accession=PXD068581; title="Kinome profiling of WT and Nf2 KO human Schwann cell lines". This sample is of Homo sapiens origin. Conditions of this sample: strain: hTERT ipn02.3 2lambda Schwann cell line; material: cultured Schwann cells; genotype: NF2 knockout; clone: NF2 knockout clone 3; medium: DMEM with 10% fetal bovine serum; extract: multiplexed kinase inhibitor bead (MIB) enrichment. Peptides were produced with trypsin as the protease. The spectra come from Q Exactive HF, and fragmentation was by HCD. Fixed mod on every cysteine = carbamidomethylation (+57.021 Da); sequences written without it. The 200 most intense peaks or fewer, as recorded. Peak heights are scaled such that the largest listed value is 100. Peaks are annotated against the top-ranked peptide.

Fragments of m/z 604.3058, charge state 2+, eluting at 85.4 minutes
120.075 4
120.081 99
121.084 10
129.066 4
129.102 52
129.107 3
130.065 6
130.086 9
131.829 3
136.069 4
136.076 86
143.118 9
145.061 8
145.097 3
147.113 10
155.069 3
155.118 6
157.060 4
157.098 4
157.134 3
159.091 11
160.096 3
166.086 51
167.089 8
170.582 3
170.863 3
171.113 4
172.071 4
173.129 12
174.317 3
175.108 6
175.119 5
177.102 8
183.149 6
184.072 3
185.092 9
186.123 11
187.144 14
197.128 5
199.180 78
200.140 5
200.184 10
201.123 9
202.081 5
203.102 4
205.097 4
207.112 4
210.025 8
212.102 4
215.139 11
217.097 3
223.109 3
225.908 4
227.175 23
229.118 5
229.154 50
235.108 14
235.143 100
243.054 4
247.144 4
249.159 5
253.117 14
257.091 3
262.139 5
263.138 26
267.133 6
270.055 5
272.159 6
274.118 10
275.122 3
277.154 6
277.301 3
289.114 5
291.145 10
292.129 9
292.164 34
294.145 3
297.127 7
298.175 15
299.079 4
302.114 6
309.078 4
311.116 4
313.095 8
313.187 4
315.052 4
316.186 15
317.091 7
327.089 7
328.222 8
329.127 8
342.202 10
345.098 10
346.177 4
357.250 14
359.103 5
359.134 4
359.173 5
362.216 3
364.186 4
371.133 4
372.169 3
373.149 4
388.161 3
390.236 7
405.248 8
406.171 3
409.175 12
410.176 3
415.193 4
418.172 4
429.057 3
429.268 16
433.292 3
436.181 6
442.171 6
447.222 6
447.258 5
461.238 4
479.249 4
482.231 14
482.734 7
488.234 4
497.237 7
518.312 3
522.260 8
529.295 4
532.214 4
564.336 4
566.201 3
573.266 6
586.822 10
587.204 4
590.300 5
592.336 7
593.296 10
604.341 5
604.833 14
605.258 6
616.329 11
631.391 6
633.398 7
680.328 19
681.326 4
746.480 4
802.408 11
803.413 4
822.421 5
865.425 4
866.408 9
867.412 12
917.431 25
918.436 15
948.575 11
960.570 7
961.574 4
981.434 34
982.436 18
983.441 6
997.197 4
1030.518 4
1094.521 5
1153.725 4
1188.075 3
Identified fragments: a2 (199.180), y1-H2O (129.102), y8 (981.434), y8-CH4SO (917.431), b2 (227.175), y6 (680.328), y8 iso1 (982.436), y8-CH4SO iso1 (918.436), y3 (409.175), y6-CH4SO (616.329), y7-CH4SO (802.408), imm(W) (159.091), a2 iso1 (200.184), b3 (342.202), y5 (593.296), y1 (147.113), y7 (866.408), y1-NH3 (130.086), y4 (522.260), y8 iso2 (983.441), y9 (1094.521), y2 (262.139), y6 iso1 (681.326), y7-CH4SO iso1 (803.413), y9-CH4SO (1030.518), y5-CH4SO (529.295), y3 iso1 (410.176), imm(W) iso1 (160.096)
Proposed peptide: LIDWSALM[Oxidation]DK
Confidence: 99%
Alternatives: none
PTMs: oxidation on M8 | Formula: C54H86N12O17S | Calculated mass: 1206.5955 Da | Error: +1.3 ppm | Share of listed intensity explained: 25% | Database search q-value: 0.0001 | From protein: Serine/threonine-protein kinase N2 (PKN2, Q16513) | Residues: 918-927 | Stretches of unproven order: none